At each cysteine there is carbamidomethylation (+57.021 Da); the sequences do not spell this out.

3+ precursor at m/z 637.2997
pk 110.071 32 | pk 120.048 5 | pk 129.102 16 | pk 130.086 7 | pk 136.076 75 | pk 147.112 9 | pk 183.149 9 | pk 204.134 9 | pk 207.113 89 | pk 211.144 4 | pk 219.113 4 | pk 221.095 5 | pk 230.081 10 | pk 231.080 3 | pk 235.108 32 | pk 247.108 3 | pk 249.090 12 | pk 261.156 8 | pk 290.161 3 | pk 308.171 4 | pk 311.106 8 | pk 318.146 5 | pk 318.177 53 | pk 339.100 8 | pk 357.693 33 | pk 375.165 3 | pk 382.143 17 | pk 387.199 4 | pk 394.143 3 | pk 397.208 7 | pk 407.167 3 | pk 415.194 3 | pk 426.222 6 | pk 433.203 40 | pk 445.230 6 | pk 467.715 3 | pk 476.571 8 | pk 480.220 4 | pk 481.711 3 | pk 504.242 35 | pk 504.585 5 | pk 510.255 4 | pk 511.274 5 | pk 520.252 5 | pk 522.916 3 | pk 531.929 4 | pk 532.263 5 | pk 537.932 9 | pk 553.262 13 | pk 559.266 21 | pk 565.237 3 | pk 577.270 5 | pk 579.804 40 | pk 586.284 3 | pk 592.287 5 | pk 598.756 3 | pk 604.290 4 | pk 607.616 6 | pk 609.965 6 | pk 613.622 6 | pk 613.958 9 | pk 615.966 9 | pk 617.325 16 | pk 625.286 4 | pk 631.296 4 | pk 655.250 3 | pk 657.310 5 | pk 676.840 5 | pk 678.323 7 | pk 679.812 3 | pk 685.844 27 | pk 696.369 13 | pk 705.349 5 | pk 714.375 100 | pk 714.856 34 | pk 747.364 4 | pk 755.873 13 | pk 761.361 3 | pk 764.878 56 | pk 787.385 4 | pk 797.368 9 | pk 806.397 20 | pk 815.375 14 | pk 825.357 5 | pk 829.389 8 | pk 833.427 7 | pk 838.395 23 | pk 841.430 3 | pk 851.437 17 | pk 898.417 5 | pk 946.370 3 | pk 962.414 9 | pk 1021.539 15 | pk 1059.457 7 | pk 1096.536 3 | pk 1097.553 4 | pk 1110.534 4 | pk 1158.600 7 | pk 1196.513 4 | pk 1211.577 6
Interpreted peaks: imm. H = 110.071, y(1)-H2O+ = 129.102, y(1)-NH3+ = 130.086, imm. Y = 136.076, y(1)+ = 147.112, internal-PL-CO = 183.149, y(2)+ = 204.134, a(2)+ = 207.113, internal-PL = 211.144, internal-M(+15.99)T-CO = 221.095, internal-M(+15.99)T-H2O = 231.080, b(2)+ = 235.108, internal-M(+15.99)T = 249.090, y(3)+ = 261.156, internal-HGI = 308.171, internal-YM(+15.99) = 311.106, b(3)-CH4SO+ = 318.146, y(4)+ = 318.177, y(8)++ = 357.693, b(3)+ = 382.143, internal-PLAN(+0.98) = 397.208, internal-GPDH = 407.167, y(9)++ = 426.222, y(5)+ = 433.203, internal-HGIH = 445.230, y(6)+ = 504.242, y(16)+++ = 510.255, y(11)++ = 511.274, internal-PDHGI = 520.252, y(17)+++ = 559.266, y(12)++ = 579.804, b(11)++ = 598.756, y(18)+++ = 613.622, y(18)+++ M+1 = 613.958, precursor-CH4SO+++ = 615.966, y(7)+ = 617.325, precursor-H2O+++ = 631.296, internal-PDHGIH = 657.310, y(14)-H2O++ = 676.840, y(14)++ = 685.844, y(15)-H2O++ = 705.349, y(8)+ = 714.375, y(16)-H2O++ = 755.873, y(16)++ = 764.878, y(17)-CH4SO++ = 806.397, b(8)-CH4SO+ = 825.357, y(17)-H2O++ = 829.389, y(17)++ = 838.395, y(9)+ = 851.437, b(9)+ = 946.370, y(11)+ = 1021.539, b(10)+ = 1059.457, y(12)+ = 1158.600, b(11)+ = 1196.513
Sequence: AYM(+15.99)TGPDHGIHPLAN(+0.98)GGGK
How sure: confident, 99%
PTMs: oxidation on M3 and deamidation on N15
Chemical formula: C82H124N24O27S
Matched intensity: 78%
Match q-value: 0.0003
Precursor neutral mass: 1908.877 Da
Order taken from the database: T4-G5, P6-D7

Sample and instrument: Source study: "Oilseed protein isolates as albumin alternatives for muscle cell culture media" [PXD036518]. Conditions of this sample: organism: Brassica napus; material: rapeseed protein isolate; extract: alkaline extraction, acid precipitation, soluble at pH 7.2, ultrafiltration 3 kDa. The proteins underwent trypsin digestion. Fragment spectra were generated by HCD and measured on Orbitrap Exploris 480.